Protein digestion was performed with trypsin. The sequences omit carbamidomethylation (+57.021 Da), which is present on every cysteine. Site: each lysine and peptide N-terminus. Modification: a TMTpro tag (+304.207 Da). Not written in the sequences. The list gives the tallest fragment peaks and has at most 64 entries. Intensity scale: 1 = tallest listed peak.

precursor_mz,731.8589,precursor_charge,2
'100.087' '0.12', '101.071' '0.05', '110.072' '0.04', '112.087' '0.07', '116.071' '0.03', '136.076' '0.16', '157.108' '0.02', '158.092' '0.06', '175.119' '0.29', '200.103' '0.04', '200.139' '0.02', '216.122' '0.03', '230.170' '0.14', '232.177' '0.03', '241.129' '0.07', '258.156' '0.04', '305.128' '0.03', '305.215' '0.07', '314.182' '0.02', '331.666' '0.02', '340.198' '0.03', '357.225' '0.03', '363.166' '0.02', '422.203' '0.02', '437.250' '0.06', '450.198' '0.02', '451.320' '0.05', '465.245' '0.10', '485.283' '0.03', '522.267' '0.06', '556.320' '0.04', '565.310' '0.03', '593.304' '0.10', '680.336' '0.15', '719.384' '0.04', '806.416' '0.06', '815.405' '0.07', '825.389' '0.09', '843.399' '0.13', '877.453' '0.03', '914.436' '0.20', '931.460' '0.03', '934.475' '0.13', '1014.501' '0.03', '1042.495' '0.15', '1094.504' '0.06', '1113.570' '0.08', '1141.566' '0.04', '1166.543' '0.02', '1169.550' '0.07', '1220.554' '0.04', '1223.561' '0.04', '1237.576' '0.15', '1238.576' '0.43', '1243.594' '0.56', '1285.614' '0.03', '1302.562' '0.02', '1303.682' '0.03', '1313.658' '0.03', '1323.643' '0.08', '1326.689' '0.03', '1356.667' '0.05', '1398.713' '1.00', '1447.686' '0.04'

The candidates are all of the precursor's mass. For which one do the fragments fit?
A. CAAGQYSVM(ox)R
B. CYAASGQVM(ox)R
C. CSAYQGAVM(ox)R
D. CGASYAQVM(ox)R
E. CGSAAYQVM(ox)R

Selected: D, CGASYAQVM(ox)R.

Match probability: 99%
Ions assigned: y1 at 175.119 | b1 at 465.245 | b2 at 522.267 | b3 at 593.304 | b4 at 680.336 | b5 at 843.399 | b6 at 914.436 | b7 at 1042.495 | b8 at 1141.566 | y1-H2O at 157.108 | y1-NH3 at 158.092 | y2-CH4SO at 258.156 | y2-NH3 at 305.128 | y3-CH4SO at 357.225 | y4-CH4SO at 485.283 | y5-CH4SO at 556.320 | y6-CH4SO at 719.384 | y7-CH4SO at 806.416 | y8-CH4SO at 877.453 | y9-CH4SO at 934.475 | b5-H2O at 825.389 | a1 at 437.250 | a3 at 565.310 | a5 at 815.405 | a7 at 1014.501 | a8 at 1113.570 | internal YAQ at 363.166 | internal SYAQ at 450.198 | Imm-Q at 101.071 | Imm-R-NH3 at 112.087 | Imm-Y at 136.076 | cleaved tag at 305.215